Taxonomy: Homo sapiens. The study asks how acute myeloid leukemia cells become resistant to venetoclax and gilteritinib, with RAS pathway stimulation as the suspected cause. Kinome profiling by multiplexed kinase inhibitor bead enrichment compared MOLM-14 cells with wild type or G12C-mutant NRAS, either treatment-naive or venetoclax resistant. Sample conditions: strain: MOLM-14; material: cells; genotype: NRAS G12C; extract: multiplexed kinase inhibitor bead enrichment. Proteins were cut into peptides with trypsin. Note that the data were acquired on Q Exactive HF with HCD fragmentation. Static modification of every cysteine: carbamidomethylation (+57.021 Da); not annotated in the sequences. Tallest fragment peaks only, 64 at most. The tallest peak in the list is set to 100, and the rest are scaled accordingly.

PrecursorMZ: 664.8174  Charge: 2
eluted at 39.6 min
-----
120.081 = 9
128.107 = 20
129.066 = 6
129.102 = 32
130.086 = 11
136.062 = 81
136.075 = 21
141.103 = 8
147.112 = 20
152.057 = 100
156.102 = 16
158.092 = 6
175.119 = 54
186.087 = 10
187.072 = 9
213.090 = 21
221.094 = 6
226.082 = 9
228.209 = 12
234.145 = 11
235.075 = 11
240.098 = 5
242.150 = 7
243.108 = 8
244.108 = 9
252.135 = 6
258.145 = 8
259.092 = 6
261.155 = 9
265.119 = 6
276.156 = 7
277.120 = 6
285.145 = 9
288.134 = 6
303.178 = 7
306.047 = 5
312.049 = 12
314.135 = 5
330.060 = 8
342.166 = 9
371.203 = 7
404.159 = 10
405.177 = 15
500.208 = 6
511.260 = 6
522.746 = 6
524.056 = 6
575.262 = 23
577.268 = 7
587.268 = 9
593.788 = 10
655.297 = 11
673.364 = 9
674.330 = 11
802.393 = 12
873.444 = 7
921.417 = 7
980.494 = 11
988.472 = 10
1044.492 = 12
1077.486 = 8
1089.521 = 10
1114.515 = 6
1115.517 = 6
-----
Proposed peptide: [Acetyl]-LEGGQQVGM[Oxidation]HSK - high, 90%
From protein: Serine/threonine-protein kinase Nek9 (NEK9, Q8TD19); Organism: Homo sapiens; Observed mass: 1327.620 Da
Annotated peaks: [(128.107, "a1"), (129.102, "y1-H2O"), (130.086, "y1-NH3"), (147.112, "y1"), (156.102, "b1"), (234.145, "y2"), (243.108, "GGQ internal"), (285.145, "b2"), (342.166, "b3"), (371.203, "y3"), (511.260, "y5-CH4SO"), (522.746, "y10²⁺"), (575.262, "y5"), (587.268, "y11²⁺"), (655.297, "b6"), (674.330, "y6"), (802.393, "y7"), (980.494, "y10-CH4SO"), (1044.492, "y10"), (1077.486, "b10-H2O")]